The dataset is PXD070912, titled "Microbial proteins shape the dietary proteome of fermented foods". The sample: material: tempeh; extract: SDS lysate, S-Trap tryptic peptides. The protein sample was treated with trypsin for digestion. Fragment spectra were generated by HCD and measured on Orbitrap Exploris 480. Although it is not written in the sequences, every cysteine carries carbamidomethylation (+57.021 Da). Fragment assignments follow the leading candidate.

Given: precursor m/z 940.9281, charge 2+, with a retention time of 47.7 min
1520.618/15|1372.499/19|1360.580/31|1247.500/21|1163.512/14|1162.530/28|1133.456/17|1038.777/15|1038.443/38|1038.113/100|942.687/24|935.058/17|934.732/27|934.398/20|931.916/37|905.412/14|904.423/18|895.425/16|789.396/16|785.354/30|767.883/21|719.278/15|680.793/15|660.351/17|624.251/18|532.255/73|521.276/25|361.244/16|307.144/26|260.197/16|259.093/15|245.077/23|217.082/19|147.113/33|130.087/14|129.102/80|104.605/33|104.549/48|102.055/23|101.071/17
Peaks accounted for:
147.113 → y1 +K
260.197 → y2 +L
361.244 → y3 +T
521.276 → y4 +C
767.883 → y13++
719.278 → b6
1133.456 → b10
1247.500 → b11 +N
624.251 → b11++
1360.580 → b12 +I
680.793 → b12++
1520.618 → b13 +C
129.102 → y1-H2O
130.087 → y1-NH3
931.916 → parent-H2O++
102.055 → immonium E
Leading candidate: GCETRN(+0.98)GVEENICTLK
Estimated confidence: 0.98
PTMs: deamidation on N6; Calculated mass: 1879.8404 Da; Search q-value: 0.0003; Order not fixed by the main ion series: G1-E3, T4-N6, G7-E10